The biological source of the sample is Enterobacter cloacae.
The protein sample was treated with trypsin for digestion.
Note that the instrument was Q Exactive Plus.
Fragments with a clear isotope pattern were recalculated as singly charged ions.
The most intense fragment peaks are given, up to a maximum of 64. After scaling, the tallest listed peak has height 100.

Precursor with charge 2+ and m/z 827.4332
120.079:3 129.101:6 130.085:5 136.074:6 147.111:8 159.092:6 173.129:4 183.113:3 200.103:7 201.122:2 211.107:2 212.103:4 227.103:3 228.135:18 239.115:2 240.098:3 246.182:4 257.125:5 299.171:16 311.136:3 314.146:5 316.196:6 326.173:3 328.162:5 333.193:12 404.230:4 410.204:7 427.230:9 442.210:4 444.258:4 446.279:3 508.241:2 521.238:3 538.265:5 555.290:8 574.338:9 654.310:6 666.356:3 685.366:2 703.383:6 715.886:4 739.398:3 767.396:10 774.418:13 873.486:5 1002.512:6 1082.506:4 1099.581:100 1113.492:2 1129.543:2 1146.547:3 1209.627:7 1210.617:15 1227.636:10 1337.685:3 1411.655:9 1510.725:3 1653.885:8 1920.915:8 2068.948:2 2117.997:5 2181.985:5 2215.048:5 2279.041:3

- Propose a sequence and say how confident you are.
  LNAQQPEVAEQLWK
Confidence: very high, 99%

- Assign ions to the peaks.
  [(1099.581, "y9"), (228.135, "b2"), (299.171, "b3"), (1210.617, "y10-NH3"), (774.418, "y6"), (333.193, "y2"), (1227.636, "y10"), (427.230, "b4"), (574.338, "y4"), (147.111, "y1"), (555.290, "b5"), (200.103, "internal-AQ"), (1209.627, "y10-H2O"), (410.204, "b4-NH3"), (654.310, "internal-PEVAEQ"), (703.383, "y5"), (159.092, "imm W"), (257.125, "internal-QQ"), (314.146, "internal-NAQ"), (538.265, "b5-NH3"), (873.486, "y7"), (328.162, "internal-AQQ"), (130.085, "y1-NH3"), (1337.685, "y11-H2O"), (326.173, "internal-PEV"), (446.279, "y3"), (227.103, "internal-PE"), (685.366, "y5-H2O"), (211.107, "b2-NH3")]

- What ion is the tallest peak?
  mz=1099.581; ion=y9; description=the last 9 residues (PEVAEQLWK), charge 1+